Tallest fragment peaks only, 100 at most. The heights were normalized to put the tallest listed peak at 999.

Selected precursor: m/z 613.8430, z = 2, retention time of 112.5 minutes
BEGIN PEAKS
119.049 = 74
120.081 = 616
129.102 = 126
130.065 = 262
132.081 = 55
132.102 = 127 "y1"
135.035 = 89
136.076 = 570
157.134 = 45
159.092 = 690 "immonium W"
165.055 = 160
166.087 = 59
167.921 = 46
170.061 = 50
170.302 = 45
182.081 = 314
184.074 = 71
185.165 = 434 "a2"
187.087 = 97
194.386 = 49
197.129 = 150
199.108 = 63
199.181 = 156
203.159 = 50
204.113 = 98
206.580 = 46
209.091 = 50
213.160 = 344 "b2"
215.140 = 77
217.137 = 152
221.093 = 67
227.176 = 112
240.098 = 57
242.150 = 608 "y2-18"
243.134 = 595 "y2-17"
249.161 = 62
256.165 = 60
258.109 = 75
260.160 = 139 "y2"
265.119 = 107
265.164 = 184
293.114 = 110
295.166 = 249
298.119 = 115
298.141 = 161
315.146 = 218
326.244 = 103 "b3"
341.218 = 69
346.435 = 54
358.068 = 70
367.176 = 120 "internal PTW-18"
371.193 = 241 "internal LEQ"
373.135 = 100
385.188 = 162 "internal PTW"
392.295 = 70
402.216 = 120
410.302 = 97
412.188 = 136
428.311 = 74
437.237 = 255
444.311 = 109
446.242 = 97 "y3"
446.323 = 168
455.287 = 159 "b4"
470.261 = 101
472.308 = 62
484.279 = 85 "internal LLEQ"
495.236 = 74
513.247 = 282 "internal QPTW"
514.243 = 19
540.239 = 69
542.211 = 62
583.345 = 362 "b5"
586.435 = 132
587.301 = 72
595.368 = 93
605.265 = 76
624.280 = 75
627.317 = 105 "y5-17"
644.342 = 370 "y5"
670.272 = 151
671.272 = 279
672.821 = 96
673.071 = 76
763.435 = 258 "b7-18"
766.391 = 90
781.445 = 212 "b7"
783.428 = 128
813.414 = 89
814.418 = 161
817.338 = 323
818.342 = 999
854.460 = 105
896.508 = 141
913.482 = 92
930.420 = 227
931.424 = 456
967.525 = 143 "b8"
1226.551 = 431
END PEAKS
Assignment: VLLEQPTWQL - 99%
Molecular formula: C58H91N13O16
Mass error: +0.6 ppm
Cleavages seen: 7 of 9
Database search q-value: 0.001
From protein: Protein CNPPD1 (CNPPD1, Q9BV87)
Position in protein: 210-219
Taxon: Homo sapiens
Precursor neutral mass: 1225.671 Da
Order not shown by the fragments: V1-L2, P6-T7

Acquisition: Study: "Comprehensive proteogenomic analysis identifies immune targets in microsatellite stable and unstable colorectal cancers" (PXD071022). Species sampled: Homo sapiens. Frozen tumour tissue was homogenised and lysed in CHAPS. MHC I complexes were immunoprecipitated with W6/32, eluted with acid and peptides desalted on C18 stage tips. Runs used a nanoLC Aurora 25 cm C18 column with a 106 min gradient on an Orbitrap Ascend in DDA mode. Recorded for this sample: material: primary tumor tissue (colon); clinical group: colorectal signet ring cell carcinoma; extract: HLA class I peptides (W6/32 immunoprecipitation). These peptides were analyzed without prior protease digestion. MS used: Orbitrap Ascend.